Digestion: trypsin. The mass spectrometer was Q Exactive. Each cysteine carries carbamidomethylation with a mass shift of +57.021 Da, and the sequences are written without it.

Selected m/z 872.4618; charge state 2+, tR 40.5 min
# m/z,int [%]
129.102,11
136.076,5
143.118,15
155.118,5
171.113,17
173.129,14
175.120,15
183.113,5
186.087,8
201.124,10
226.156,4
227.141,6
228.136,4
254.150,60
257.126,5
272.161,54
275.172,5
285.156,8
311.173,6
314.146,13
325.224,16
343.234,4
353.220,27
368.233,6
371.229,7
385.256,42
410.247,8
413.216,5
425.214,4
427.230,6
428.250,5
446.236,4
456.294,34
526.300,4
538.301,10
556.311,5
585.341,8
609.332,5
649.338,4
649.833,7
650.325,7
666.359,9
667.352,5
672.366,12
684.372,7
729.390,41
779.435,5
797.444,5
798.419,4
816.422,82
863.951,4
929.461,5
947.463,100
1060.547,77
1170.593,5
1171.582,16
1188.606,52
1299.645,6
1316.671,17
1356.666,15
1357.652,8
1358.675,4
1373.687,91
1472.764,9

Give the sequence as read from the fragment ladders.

Converting the precursor at m/z 872.4618 (2+) to neutral mass gives 1742.909 Da.

y ladder, read from the C-terminal end, beginning with water plus a proton (19.018):
y1 175.120: +156.102 = R
y3 385.256: +210.136 = possibly L/I + P (order not shown)
y4 456.294: +71.038 = A
y5 585.341: +129.047 = E
y6 672.366: +87.025 = S
y7 729.390: +57.024 = G
y8 816.422: +87.032 = S
y9 947.463: +131.041 = M
y10 1060.547: +113.084 = L/I
y11 1188.606: +128.059 = Q
y12 1316.671: +128.065 = Q
y13 1373.687: +57.016 = G
y14 1472.764: +99.077 = V
Step from the final y ion to the whole peptide (MH+): 271.15 = a stretch that the mass alone does not identify

b-ion series, N-terminus onward, starting at 1.007 (a proton):
b2 171.113: +170.106 = possibly A + V, or G + L/I (order not shown)
b3 272.161: +101.048 = T
b4 371.229: +99.068 = V
b5 428.250: +57.021 = G
b6 556.311: +128.061 = Q
b7 684.372: +128.061 = Q

Sequence with mass gaps: [gap 170.106]TVGQQLMSGSEA[gap 210.136]R. I and L are not distinguished.

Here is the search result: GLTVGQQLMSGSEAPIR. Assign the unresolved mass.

GL accounts for the 170.106 gap (calc. 170.106).
PI accounts for the 210.136 gap (calc. 210.137).
Peptide mass: 1742.899 Da (calculated).

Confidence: confident
Annotated peaks: 143.118: a2 | 171.113: b2 | 173.129: int(TV-CO) | 175.120: y1 | 183.113: int(TV-H2O) | 186.087: int(GQ) | 201.124: int(TV) | 254.150: b3-H2O | 257.126: int(QQ) | 272.161: b3 | 285.156: int(VGQ) | 314.146: int(GQQ) | 343.234: a4 | 353.220: b4-H2O | 368.233: y3-NH3 | 371.229: b4 | 385.256: y3 | 413.216: int(VGQQ) | 427.230: int(GQQL) | 428.250: b5 | 456.294: y4 | 538.301: b6-H2O | 556.311: b6 | 585.341: y5 | 649.833: y12-H2O²⁺ | 650.325: y12-NH3²⁺ | 666.359: b7-H2O | 672.366: y6 | 684.372: b7 | 729.390: y7 | 779.435: b8-H2O | 798.419: y8-H2O | 816.422: y8 | 863.951: prec-NH3²⁺ | 929.461: y9-H2O | 947.463: y9 | 1060.547: y10 | 1170.593: y11-H2O | 1171.582: y11-NH3 | 1188.606: y11 | 1299.645: y12-NH3 | 1316.671: y12 | 1356.666: y13-NH3 | 1373.687: y13 | 1472.764: y14